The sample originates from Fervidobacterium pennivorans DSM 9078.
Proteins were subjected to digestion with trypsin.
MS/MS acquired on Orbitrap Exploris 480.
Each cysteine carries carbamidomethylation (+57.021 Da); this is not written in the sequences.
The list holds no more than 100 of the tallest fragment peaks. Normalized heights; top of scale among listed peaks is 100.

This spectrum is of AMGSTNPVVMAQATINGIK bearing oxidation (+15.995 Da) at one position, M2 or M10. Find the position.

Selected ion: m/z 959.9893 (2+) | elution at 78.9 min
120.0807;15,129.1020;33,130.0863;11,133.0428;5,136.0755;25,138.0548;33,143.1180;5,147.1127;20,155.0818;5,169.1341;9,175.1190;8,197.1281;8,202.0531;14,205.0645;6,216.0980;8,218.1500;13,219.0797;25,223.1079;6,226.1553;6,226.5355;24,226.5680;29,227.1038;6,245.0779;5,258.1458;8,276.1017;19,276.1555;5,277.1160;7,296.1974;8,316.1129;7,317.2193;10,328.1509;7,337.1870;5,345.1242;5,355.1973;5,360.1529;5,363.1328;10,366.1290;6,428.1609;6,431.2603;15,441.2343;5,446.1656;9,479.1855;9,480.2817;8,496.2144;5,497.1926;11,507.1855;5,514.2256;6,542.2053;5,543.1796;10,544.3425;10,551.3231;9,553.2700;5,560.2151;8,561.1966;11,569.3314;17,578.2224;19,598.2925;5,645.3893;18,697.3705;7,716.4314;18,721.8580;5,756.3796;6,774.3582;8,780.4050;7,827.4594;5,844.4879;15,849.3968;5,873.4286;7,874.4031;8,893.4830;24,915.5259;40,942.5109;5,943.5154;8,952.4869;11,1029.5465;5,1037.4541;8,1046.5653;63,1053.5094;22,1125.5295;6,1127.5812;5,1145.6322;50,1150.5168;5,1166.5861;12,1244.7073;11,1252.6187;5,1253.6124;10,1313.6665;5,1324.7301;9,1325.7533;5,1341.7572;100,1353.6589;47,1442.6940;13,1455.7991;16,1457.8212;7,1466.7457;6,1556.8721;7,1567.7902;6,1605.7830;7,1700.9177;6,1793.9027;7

The modified residue is M2: AM[+15.9949]GSTNPVVMAQATINGIK. Fits M2, not M10: y10 at 1046.5653, y11 at 1145.6322 and y13 at 1341.7572.

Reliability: very strong
Fragment ions: 147.1127: y1 +K; 317.2193: y3 +GI; 431.2603: y4 +N; 544.3425: y5 +I; 645.3893: y6 +T; 716.4314: y7 +A; 844.4879: y8 +Q; 915.5259: y9 +A; 1046.5653: y10 +M; 1145.6322: y11 +V; 1244.7073: y12 +V; 1341.7572: y13 +P; 1455.7991: y14 +N; 1700.9177: y17 +GST; 219.0797: b2 +AM[+15.9949]; 276.1017: b3 +G; 363.1328: b4 +S; 578.2224: b6 +TN; 129.1020: y1-H2O; 130.0863: y1-NH3; 827.4594: y8-NH3; 1029.5465: y10-NH3; 1324.7301: y13-NH3; 155.0818: b2-CH4SO; 345.1242: b4-H2O; 446.1656: b5-H2O; 514.2256: b6-CH4SO; 560.2151: b6-H2O; 561.1966: b6-NH3; 169.1341: int. PV-CO; 197.1281: int. PV; 205.0645: int. M[+15.9949]G; 216.0980: int. TN; 296.1974: int. PVV; 360.1529: int. GSTN